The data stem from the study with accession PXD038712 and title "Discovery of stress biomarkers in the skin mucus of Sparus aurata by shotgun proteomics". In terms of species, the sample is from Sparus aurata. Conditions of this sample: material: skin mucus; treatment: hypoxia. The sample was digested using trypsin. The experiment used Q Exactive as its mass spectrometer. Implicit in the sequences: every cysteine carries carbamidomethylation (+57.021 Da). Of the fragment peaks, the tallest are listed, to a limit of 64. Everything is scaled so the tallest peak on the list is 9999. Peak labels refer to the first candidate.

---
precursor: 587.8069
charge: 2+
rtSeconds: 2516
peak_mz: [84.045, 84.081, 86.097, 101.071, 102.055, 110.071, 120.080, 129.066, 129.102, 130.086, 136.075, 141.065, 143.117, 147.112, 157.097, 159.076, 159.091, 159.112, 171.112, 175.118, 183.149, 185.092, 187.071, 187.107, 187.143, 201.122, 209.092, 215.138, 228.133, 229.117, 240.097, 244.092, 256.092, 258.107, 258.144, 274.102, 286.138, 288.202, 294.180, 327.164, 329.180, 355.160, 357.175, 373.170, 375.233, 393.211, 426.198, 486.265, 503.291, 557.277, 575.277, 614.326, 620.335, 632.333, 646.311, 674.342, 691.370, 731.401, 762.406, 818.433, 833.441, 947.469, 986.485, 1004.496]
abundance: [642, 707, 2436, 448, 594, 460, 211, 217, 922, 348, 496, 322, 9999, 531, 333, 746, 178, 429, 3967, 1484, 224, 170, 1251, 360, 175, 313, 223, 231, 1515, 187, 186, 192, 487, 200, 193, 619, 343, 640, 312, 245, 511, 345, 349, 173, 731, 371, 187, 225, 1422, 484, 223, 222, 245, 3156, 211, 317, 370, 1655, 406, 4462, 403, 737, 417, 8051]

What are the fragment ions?
y1 at 175.118, y2 at 288.202, y3 at 375.233, y4 at 503.291, y5 at 632.333, y6 at 731.401, y7 at 818.433, y8 at 947.469, y9 at 1004.496, b2 at 171.112, b3 at 228.133, b4 at 357.175, y4-17 at 486.265, y5-18 at 614.326, y9-18 at 986.485, b5-18 at 426.198, a2 at 143.117, a4 at 329.180, int VG-28 at 129.102, int VG at 157.097, int GE-28 at 159.076, int SV-28 at 159.112, int GE at 187.071, int SV at 187.107, int SL at 201.122, int VE at 229.117, int EQ-18 at 240.097, int GES-18 at 256.092, int EQ at 258.107, int GES at 274.102, int VGE at 286.138, int VGES at 373.170, immonium E-18 at 84.045, immonium L/I at 86.097, immonium Q at 101.071, immonium E at 102.055

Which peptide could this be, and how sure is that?
1. AVGESVEQSLR	confident, 99%

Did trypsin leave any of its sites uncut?
It has none.

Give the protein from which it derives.
UDP-glucose 4-epimerase (GALE, A0A671YU19), residues 93 to 103.

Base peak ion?
The peak at m/z 143.117 comes from a2, that is, the first 2 residues (AV), charge 1+, minus CO.

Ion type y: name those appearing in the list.
y1, y2, y3, y4, y5, y6, y7, y8 and y9.